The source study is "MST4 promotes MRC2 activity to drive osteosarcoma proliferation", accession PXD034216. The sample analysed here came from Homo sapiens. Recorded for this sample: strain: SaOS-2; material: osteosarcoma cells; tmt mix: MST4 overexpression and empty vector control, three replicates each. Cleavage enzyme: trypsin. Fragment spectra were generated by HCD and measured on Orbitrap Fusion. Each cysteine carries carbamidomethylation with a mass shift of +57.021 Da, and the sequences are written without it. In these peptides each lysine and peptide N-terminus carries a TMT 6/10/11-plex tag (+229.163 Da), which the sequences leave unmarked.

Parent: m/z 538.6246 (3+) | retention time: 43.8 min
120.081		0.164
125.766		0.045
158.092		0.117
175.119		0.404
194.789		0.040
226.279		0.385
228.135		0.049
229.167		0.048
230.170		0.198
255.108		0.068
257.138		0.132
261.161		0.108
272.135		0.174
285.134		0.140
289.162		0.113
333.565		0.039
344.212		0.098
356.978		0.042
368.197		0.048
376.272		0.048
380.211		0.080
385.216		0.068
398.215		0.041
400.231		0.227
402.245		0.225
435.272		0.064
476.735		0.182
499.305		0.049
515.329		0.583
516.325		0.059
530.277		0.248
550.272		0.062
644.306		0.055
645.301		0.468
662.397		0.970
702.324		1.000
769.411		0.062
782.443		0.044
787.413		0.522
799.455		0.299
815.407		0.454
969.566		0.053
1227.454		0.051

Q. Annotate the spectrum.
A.
m/z 702.324: b5
m/z 662.397: y5
m/z 515.329: y4
m/z 787.413: a6
m/z 645.301: b4
m/z 815.407: b6
m/z 175.119: y1
m/z 799.455: y6
m/z 530.277: b3
m/z 400.231: y6²⁺
m/z 402.245: y3
m/z 230.170: intact tag
m/z 476.735: b7²⁺
m/z 272.135: y2-NH3
m/z 120.081: F immonium
m/z 285.134: HF internal
m/z 257.138: HF-CO internal
m/z 158.092: y1-NH3
m/z 289.162: y2
m/z 261.161: FL internal
m/z 344.212: b1
m/z 385.216: y3-NH3
m/z 550.272: b8²⁺
m/z 969.566: y8
m/z 228.135: LN internal
m/z 398.215: IHF internal

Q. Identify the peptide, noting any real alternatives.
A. NGEN[Deamidated]GIHFLLNR
Probability: 99%

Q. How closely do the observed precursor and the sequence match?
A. Error in ppm: -0.3 (calculated m/z 538.6248).